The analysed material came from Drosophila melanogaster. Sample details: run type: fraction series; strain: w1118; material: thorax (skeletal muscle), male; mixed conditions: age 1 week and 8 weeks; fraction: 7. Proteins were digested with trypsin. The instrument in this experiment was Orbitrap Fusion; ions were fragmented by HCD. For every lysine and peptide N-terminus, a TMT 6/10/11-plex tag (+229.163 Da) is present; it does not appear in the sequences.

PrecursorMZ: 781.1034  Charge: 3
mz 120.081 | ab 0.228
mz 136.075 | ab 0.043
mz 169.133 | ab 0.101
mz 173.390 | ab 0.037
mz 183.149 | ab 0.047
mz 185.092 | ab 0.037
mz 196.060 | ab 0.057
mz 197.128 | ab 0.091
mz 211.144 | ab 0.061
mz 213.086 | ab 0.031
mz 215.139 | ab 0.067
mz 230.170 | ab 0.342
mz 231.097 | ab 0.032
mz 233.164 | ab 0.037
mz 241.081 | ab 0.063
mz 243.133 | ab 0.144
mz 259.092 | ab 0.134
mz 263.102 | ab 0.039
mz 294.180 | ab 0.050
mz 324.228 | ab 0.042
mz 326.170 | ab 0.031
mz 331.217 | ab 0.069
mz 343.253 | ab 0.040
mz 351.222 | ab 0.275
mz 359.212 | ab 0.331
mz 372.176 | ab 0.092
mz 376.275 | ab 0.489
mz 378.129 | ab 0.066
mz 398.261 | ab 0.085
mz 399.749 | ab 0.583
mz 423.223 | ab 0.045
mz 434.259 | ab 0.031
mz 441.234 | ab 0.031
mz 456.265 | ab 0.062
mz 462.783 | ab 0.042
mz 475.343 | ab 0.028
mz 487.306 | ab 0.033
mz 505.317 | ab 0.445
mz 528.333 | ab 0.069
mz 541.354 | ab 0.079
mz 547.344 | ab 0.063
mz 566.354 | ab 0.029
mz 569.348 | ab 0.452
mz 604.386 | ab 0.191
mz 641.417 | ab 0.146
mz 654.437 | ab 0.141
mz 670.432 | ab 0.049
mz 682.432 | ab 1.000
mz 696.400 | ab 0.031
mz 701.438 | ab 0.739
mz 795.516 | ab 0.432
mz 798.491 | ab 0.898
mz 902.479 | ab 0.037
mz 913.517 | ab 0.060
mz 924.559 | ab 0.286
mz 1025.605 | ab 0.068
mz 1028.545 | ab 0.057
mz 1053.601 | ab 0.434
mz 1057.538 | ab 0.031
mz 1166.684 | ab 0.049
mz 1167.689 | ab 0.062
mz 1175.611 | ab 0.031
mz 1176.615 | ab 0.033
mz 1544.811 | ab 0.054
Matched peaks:
376.275 y1 +K
505.317 y2 +E
604.386 y3 +V
701.438 y4 +P
351.222 y4++
798.491 y5 +P
399.749 y5++
913.517 y6 +D
1028.545 y7 +D
1175.611 y8 +F
359.212 b1 +E
456.265 b2 +P
569.348 b3 +L
682.432 b4 +I
795.516 b5 +I
924.559 b6 +E
1053.601 b7 +E
1166.684 b8 +I
487.306 y2-H2O
294.180 y3-NH3++
331.217 a1
541.354 a3
654.437 a4
1025.605 a7
169.133 PV-CO internal
183.149 PL-CO internal
185.092 DP-CO internal
197.128 PV internal
211.144 PL internal
213.086 DP internal
215.139 IE-CO internal
231.097 EE-CO internal
241.081 EE-H2O internal
243.133 IE internal
259.092 EE internal
263.102 FD internal
324.228 PLI internal
326.170 PVE internal
372.176 IEE internal
378.129 FDD internal
423.223 PPVE internal
566.354 PLIIE internal
120.081 immonium F
230.170 whole tag
1167.689 b8 iso1
1176.615 y8 iso1
Possible sequences:
  EPLIIEEIFDDPPVEK, 99%
Mass error: +0.6 ppm
Bonds covered: 15 of 15
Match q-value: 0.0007
Protein: Polynucleotide 5'-hydroxyl-kinase NOL9 (CG8414, A1ZA92)
Precursor neutral mass: 2340.288 Da
Stretches of unproven order: none